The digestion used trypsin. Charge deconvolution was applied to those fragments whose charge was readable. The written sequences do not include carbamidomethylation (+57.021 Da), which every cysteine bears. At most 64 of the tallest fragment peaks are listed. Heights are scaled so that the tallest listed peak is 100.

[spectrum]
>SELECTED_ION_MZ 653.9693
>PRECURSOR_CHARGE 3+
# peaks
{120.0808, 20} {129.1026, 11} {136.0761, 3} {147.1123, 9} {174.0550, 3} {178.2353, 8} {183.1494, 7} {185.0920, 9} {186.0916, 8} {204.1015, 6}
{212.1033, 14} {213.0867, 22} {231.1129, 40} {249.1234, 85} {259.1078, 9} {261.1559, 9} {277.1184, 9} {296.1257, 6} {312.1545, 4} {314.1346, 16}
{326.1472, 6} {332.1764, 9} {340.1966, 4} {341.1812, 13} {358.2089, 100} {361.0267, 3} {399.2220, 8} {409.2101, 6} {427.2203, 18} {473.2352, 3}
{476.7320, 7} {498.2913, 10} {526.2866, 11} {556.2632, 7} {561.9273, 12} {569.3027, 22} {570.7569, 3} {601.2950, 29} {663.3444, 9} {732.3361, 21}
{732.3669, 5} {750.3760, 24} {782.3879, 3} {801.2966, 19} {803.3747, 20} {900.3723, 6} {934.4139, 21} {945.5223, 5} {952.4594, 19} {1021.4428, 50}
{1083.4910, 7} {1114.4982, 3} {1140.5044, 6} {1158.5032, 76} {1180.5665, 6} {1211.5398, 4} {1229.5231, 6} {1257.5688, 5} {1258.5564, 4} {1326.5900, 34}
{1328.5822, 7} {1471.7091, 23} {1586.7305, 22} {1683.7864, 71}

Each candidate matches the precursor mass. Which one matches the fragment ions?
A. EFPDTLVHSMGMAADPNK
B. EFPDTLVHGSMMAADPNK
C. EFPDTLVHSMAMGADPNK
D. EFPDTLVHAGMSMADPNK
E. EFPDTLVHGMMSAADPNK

Final answer: C, EFPDTLVHSMAMGADPNK.

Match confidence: very high, 99%
Peak annotations: imm(F) at 120.0808, y1-H2O at 129.1026, y1 at 147.1123, internal PD-CO at 185.0920, internal PN at 212.1033, internal PD at 213.0867, a2 at 249.1234, b2-H2O at 259.1078, y2 at 261.1559, b2 at 277.1184, internal PDT-H2O at 296.1257, internal PDT at 314.1346, y3-H2O at 340.1966, y3-NH3 at 341.1812, y3 at 358.2089, internal PDTL at 427.2203, y4 at 473.2352, internal PDTLV at 526.2866, y6 at 601.2950, internal PDTLVH at 663.3444, y7 at 732.3361, y8 at 803.3747, y9 at 934.4139, y10 at 1021.4428, y11 at 1158.5032, y12 at 1257.5688, y14 at 1471.7091, y15 at 1586.7305, y16 at 1683.7864